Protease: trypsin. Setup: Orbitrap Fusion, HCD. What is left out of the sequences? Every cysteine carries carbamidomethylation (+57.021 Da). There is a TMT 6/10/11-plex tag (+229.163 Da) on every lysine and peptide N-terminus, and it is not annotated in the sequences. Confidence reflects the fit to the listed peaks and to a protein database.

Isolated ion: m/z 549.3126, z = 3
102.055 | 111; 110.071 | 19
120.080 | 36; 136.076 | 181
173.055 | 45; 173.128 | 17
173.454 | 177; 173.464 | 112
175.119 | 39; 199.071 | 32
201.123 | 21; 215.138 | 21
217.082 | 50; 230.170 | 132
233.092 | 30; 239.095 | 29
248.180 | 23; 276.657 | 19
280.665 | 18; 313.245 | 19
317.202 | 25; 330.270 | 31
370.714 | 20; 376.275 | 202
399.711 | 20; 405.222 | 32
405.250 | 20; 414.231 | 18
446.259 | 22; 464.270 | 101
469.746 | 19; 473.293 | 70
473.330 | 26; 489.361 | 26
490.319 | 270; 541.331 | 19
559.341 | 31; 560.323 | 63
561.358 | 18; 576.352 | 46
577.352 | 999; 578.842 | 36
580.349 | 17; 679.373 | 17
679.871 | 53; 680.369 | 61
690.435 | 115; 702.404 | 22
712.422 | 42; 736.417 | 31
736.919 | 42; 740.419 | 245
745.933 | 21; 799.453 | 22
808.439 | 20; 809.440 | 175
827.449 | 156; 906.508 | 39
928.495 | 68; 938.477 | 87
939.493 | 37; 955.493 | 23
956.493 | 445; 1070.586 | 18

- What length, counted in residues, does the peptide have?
  It has 10 residues.

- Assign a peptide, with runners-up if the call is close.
  SFLYSELSNK
Reliability: 99%

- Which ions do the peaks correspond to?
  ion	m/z
immonium E	102.055
immonium F	120.080
immonium Y	136.076
internal LS-28	173.128
internal SE-18	199.071
internal LS	201.123
internal SE	217.082
tag ion	230.170
y3-17(2+)	280.665
b1	317.202
y1	376.275
b2-18	446.259
b2	464.270
y2-17	473.293
y2	490.319
b3-18	559.341
y3-17	560.323
b3	577.352
y4	690.435
a4	712.422
b4	740.419
a5	799.453
b5-18	809.440
b5	827.449
y6	906.508
a6	928.495
b6-18	938.477
b6	956.493